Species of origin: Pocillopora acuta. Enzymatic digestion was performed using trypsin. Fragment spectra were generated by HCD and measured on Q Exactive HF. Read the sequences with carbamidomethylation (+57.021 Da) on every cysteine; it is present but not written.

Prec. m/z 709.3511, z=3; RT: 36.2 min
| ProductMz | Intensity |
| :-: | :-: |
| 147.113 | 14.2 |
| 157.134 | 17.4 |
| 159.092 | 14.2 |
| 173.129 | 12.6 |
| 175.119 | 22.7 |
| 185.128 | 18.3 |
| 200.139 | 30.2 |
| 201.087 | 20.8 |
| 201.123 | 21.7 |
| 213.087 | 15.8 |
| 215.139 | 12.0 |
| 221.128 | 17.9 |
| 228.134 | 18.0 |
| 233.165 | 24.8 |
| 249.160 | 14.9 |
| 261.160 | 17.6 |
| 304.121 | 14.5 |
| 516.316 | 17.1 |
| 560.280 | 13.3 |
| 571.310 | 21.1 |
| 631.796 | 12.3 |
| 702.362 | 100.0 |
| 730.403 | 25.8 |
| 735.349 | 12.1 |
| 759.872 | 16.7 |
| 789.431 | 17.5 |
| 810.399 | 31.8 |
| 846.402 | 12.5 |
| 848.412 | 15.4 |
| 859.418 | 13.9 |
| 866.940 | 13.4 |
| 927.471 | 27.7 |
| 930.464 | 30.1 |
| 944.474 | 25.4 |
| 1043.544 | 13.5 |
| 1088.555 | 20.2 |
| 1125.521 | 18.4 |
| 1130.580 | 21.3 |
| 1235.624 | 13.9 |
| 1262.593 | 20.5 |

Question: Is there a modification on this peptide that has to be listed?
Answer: Negative.

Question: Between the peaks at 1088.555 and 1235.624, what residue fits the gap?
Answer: A residue mass of 147.068, that of phenylalanine (F), matches the observed gap of 147.069.

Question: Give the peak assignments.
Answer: y(1) = 175.119, y(4) = 516.316, y(6) = 730.403, y(9) = 1088.555, y(10) = 1235.624, y(12)^2+ = 702.362, y(13)^2+ = 759.872, y(14)^2+ = 810.399, y(15)^2+ = 866.940, b(2)-18 = 213.087

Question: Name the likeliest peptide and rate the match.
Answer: ETYLTDPAFDDKVDEIVR
P(correct): 0.99

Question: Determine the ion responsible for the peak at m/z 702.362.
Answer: The signal at m/z 702.362 corresponds to y(12)^2+, namely the last 12 residues (PAFDDKVDEIVR), charge 2+.

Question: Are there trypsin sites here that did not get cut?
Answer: Number missed: 1, directly after K12.

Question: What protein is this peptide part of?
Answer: Gamma-glutamyltransferase (pdam_00020128, A0A3M6UBR7, Pocillopora damicornis), residues 376 to 393; the same sequence is also encoded elsewhere (other genes: 1).

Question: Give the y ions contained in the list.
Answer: y1, y4, y6, y9, y10, y12, y13, y14 and y15.